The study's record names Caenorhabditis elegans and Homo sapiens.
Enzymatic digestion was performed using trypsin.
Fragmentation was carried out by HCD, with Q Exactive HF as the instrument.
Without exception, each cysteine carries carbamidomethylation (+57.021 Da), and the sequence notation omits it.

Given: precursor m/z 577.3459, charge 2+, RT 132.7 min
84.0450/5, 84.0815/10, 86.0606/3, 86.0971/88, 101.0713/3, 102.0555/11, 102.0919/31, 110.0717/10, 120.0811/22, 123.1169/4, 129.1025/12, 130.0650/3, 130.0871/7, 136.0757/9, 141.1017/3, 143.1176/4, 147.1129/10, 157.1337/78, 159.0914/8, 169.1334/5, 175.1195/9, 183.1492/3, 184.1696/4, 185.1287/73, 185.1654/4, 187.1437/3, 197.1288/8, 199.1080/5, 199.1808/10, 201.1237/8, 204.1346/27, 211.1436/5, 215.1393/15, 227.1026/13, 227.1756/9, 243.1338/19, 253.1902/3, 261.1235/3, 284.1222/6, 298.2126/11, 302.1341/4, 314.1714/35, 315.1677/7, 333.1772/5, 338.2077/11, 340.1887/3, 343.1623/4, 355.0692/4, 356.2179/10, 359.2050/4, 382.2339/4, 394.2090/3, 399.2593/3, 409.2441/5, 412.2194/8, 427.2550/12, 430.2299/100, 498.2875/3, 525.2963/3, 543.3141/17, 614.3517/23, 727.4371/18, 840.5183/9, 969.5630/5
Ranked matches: {"ALELLALPEGK": "very high"}
PTMs: none | Formula: C53H92N12O16 | Explained intensity: 80% | Cleavages seen: 9 of 10 | Protein match: Methyltransferase BUD23 (C27F2.4, Q18257) | Protein positions: 43-53 | Protein's organism: Caenorhabditis elegans | Neutral mass: 1152.677 Da | Order taken from the database: A1-L2
Peak identities: 147.11 y1 | 204.13 y2 | 333.18 y3 | 430.23 y4 | 543.31 y5 | 614.35 y6 | 727.44 y7 | 840.52 y8 | 969.56 y9 | 185.13 b2 | 314.17 b3 | 427.26 b4 | 129.10 y1-H2O | 130.09 y1-NH3 | 315.17 y3-H2O | 412.22 y4-H2O | 409.24 b4-H2O | 157.13 a2 | 399.26 a4 | 183.15 int LP-CO | 199.11 int PE-CO | 199.18 int LL-CO | 211.14 int LP | 215.14 int LE-CO | 227.10 int PE | 227.18 int LL | 243.13 int LE | 284.12 int PEG | 298.21 int LLA | 338.21 int LEL-H2O | 340.19 int LPE | 356.22 int LEL | 84.05 immonium E-H2O | 84.08 immonium K-NH3 | 86.10 immonium L/I | 102.06 immonium E